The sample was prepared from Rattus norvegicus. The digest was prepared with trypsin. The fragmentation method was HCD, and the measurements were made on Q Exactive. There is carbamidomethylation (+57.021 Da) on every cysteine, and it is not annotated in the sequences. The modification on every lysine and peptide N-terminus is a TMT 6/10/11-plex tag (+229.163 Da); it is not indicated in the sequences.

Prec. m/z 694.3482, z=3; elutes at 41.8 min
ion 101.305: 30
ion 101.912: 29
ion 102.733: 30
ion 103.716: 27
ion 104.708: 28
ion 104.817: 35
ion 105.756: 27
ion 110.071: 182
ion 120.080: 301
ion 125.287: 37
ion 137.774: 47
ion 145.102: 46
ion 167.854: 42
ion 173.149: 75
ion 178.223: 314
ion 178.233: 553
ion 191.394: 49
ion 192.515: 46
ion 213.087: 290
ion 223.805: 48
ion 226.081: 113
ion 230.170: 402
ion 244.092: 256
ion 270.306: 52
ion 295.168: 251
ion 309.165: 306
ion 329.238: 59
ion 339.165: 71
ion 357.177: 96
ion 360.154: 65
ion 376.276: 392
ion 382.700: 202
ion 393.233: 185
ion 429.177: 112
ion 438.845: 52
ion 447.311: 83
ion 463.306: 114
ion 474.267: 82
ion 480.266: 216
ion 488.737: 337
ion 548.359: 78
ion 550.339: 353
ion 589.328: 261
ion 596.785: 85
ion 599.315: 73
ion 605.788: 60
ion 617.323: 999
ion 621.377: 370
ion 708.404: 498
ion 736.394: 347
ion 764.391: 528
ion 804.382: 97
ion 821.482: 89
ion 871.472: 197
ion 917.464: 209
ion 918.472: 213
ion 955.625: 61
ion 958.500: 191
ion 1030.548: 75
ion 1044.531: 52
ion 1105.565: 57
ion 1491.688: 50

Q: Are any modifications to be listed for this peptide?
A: No.

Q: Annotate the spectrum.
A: 376.28 = y1; 463.31 = y2; 550.34 = y3; 621.38 = y4; 708.40 = y5; 871.47 = y6; 958.50 = y7; 1105.57 = y8; 393.23 = b1; 480.27 = b2; 617.32 = b3; 309.17 = b3^2; 764.39 = b4; 382.70 = b4^2; 488.74 = b6^2; 605.79 = b8^2; 599.32 = b3-H2O; 596.79 = b8-H2O^2; 589.33 = a3; 736.39 = a4; 213.09 = int PD; 360.15 = int FPD; 110.07 = immonium H; 120.08 = immonium F; 230.17 = cleaved tag

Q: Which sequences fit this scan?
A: YSHFPDFSYSASSK
Conf.: 99%
Next best: none close